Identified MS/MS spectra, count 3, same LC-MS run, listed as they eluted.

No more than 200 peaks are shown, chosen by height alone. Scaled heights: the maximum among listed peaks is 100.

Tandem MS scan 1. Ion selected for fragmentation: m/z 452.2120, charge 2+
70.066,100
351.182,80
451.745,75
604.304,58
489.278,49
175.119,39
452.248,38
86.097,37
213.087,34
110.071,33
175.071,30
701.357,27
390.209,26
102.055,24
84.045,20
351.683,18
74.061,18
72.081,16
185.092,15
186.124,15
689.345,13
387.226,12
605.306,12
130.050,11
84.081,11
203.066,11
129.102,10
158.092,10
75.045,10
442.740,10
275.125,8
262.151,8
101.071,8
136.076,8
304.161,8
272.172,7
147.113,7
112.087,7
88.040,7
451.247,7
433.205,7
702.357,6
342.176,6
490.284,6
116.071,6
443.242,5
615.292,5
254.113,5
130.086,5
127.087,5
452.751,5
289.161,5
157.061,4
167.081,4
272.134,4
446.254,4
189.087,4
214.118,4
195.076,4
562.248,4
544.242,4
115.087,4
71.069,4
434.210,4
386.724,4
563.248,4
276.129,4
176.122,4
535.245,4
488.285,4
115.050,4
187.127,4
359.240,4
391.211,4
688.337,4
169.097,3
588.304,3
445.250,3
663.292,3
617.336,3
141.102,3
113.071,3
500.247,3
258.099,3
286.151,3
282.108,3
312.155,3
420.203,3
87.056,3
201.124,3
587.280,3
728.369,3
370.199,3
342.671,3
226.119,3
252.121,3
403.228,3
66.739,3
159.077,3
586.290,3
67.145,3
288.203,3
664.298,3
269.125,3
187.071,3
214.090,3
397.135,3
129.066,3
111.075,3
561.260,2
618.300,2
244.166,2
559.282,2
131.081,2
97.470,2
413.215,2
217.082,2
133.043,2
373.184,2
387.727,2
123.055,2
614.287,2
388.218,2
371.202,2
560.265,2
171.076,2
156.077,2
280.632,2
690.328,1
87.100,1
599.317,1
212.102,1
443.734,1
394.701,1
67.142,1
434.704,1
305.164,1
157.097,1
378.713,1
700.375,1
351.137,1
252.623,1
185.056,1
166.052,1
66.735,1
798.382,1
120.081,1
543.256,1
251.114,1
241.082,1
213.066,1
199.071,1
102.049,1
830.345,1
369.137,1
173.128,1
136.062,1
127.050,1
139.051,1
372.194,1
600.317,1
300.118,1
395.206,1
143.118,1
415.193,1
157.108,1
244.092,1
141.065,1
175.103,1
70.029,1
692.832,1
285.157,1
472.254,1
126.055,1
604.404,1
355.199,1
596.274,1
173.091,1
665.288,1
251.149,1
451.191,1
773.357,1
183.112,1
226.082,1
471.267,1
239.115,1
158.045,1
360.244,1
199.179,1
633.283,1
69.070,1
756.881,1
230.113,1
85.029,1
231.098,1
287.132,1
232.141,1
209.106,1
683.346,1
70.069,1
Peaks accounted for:
70.066  immonium P
351.182  y(6)(2+)
604.304  y(5)
489.278  y(4)
175.119  y(1)
213.087  internal PD
175.071  a(2)
701.357  y(6)
390.209  y(3)
351.683  y(6)(2+) iso1
74.061  immonium T
72.081  immonium V
185.092  internal SP
605.306  y(5) iso1
203.066  b(2)
158.092  y(1)-NH3
112.087  immonium R-NH3
88.040  a(1)
702.357  y(6) iso1
342.176  y(6)-H2O(2+)
490.284  y(4) iso1
289.161  y(2)
167.081  internal SP-H2O
272.134  y(2)-NH3
71.069  immonium P iso1
176.122  y(1) iso1
391.211  y(3) iso1
282.108  b(3)-H2O
312.155  internal PDV
87.056  immonium N
201.124  internal VT
587.280  y(5)-NH3
342.671  y(6)-NH3(2+)
586.290  y(5)-H2O
214.090  internal PD iso1
397.135  b(4)-H2O
373.184  y(3)-NH3
394.701  y(7)(2+)
157.097  internal SP-CO
185.056  b(2)-H2O
173.128  internal VT-CO
372.194  y(3)-H2O
300.118  b(3)
395.206  y(7)(2+) iso1
157.108  y(1)-H2O
472.254  y(4)-NH3
183.112  internal VT-H2O
471.267  y(4)-H2O
683.346  y(6)-H2O
Match: DSPDVTNR, probability 0.99
Cleavages seen: 7 of 7

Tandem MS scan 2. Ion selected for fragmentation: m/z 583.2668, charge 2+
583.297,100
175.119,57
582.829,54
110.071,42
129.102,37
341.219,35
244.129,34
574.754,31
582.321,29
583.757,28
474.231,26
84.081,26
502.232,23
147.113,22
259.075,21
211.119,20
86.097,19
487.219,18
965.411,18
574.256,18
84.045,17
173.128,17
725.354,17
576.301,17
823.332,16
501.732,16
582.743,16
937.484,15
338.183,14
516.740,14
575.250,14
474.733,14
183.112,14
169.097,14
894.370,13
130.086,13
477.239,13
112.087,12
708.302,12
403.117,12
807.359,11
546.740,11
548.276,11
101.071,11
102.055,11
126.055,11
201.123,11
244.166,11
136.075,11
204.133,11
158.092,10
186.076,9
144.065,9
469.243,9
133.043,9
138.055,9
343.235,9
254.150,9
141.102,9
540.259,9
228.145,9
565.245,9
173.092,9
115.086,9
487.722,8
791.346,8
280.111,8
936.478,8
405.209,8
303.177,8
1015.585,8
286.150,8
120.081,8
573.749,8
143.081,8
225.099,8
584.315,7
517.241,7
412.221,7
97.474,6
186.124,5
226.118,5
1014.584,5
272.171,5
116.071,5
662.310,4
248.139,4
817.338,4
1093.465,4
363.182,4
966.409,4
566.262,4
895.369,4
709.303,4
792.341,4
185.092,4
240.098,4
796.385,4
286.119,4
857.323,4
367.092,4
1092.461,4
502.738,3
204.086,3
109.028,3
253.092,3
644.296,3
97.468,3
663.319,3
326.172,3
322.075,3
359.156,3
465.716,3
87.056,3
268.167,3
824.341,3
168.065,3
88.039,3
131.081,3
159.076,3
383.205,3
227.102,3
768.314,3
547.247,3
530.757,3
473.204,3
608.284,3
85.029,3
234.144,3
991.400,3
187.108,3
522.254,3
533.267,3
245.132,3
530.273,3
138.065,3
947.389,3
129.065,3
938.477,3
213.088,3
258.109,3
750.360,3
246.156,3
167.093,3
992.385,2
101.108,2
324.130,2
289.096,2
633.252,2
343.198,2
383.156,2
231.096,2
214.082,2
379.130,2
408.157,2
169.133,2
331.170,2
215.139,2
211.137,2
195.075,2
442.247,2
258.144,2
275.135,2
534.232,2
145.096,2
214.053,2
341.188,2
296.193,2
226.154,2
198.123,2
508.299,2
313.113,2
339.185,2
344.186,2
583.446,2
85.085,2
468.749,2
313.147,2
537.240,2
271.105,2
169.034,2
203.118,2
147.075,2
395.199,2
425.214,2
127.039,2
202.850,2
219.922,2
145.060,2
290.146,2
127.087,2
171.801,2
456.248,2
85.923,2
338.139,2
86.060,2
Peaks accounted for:
175.119  y(1)
244.129  internal TAA
574.754  precursor-NH3(2+)
965.411  y(10)
574.256  precursor-H2O(2+)
173.128  a(2)
823.332  y(8)
575.250  precursor-NH3(2+) iso1
183.112  b(2)-H2O
894.370  y(9)
477.239  y(5)
112.087  immonium R-NH3
708.302  y(7)
548.276  y(6)
201.123  b(2)
244.166  a(3)
158.092  y(1)-NH3
133.043  immonium C(cam)
254.150  b(3)-H2O
226.118  internal TAA-H2O
817.338  b(9)
966.409  y(10) iso1
895.369  y(9) iso1
709.303  y(7) iso1
359.156  internal TAAD
824.341  y(8) iso1
88.039  immonium D
991.400  b(11)
245.132  internal TAA iso1
530.273  y(6)-H2O
947.389  y(10)-H2O
258.109  internal AAD
289.096  internal C[Carbamidomethyl]AG
343.198  b(4)
331.170  y(3)-H2O
Match: VTAADC[Carbamidomethyl]AGASSR, probability 0.99
Cleavages seen: 8 of 11

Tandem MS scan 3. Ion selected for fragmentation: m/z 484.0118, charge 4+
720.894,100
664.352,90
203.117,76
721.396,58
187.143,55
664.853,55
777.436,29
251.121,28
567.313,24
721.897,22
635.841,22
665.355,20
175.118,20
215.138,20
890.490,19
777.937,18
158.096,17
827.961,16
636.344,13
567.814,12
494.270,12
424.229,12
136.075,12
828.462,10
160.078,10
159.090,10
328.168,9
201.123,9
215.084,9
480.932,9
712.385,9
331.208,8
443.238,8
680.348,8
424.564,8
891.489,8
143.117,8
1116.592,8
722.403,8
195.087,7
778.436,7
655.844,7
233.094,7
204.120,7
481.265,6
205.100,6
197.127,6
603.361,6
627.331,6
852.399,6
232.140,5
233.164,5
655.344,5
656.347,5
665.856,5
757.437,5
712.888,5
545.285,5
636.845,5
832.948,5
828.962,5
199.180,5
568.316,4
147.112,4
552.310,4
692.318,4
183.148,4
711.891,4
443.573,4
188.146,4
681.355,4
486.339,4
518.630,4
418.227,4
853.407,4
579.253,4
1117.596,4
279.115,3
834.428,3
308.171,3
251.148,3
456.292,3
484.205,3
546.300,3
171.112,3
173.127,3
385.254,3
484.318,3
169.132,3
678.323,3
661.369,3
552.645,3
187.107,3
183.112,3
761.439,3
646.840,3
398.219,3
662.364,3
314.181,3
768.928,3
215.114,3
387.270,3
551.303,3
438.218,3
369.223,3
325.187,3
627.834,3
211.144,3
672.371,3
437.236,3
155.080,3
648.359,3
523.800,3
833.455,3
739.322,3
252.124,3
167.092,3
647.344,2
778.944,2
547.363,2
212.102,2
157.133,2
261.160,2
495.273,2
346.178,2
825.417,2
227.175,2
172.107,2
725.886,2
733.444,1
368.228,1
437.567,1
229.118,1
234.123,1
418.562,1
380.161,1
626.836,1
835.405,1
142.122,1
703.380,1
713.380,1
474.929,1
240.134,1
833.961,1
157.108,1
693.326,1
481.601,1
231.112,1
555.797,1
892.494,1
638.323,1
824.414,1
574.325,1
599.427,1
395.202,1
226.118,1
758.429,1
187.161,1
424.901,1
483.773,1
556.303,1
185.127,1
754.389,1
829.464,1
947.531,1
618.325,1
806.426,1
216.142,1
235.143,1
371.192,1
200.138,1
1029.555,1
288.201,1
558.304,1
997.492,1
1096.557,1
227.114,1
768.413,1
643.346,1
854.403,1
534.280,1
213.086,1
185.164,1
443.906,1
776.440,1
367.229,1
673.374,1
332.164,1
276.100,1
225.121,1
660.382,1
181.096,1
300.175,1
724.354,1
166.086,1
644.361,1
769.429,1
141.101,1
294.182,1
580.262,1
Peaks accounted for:
720.894  y(12)(2+)
664.352  y(11)(2+)
721.396  y(12)(2+) iso1
187.143  internal TL-CO
664.853  y(11)(2+) iso1
777.436  y(13)(2+)
251.121  a(2)
567.313  y(9)(2+)
721.897  y(12)(2+) iso2
635.841  y(10)(2+)
665.355  y(11)(2+) iso2
175.118  y(1)
215.138  internal TL
890.490  y(7)
777.937  y(13)(2+) iso1
827.961  y(14)(2+)
636.344  y(10)(2+) iso1
567.814  y(9)(2+) iso1
494.270  y(4)
424.229  y(10)(3+)
136.075  immonium Y
828.462  y(14)(2+) iso1
159.090  immonium W
328.168  internal MTL-H2O
215.084  internal MT-H2O
480.932  y(12)(3+)
712.385  y(12)-NH3(2+)
331.208  y(3)
443.238  y(11)(3+)
680.348  y(5)
424.564  y(10)(3+) iso1
891.489  y(7) iso1
143.117  internal LG-CO
1116.592  y(9)-NH3
722.403  y(12)(2+) iso3
195.087  internal GH
778.436  y(13)(2+) iso2
655.844  y(11)-NH3(2+)
233.094  internal MT
481.265  y(12)(3+) iso1
205.100  internal MT-CO
197.127  internal TL-H2O
627.331  y(10)-NH3(2+)
232.140  y(2)
655.344  y(11)-H2O(2+)
656.347  y(11)-NH3(2+) iso1
665.856  y(11)(2+) iso3
712.888  y(12)-NH3(2+) iso1
636.845  y(10)(2+) iso2
828.962  y(14)(2+) iso2
199.180  internal LL-CO
568.316  y(9)(2+) iso2
552.310  y(14)(3+)
183.148  internal PI-CO
711.891  y(12)-H2O(2+)
443.573  y(11)(3+) iso1
188.146  internal TL-CO iso1
681.355  y(5) iso1
518.630  y(13)(3+)
1117.596  y(9)-NH3 iso1
279.115  b(2)
308.171  internal LGH
171.112  internal LG
552.645  y(14)(3+) iso1
314.181  y(3)-NH3
768.928  y(13)-NH3(2+)
215.114  y(2)-NH3
438.218  internal GHSR
627.834  y(10)-NH3(2+) iso1
211.144  internal PI
437.236  y(7)-NH3(2+)
523.800  y(8)(2+)
252.124  a(2) iso1
167.092  internal GH-CO
778.944  y(13)(2+) iso3
495.273  y(4) iso1
346.178  internal MTL
227.175  internal LL
380.161  b(3)
626.836  y(10)-H2O(2+)
157.108  y(1)-H2O
481.601  y(12)(3+) iso2
892.494  y(7) iso2
395.202  internal LGHS
424.901  y(10)(3+) iso2
829.464  y(14)(2+) iso3
216.142  internal TL iso1
1029.555  y(8)-NH3
558.304  y(9)-H2O(2+)
443.906  y(11)(3+) iso2
332.164  y(5)-NH3(2+)
769.429  y(13)-NH3(2+) iso1
Match: FMTLLGHSRPIWYVGR, probability 0.99
Cleavages seen: 13 of 15

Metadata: The sample analysed here came from Mus musculus. Peptides were produced with trypsin as the protease. Measured on Q Exactive Plus (HCD).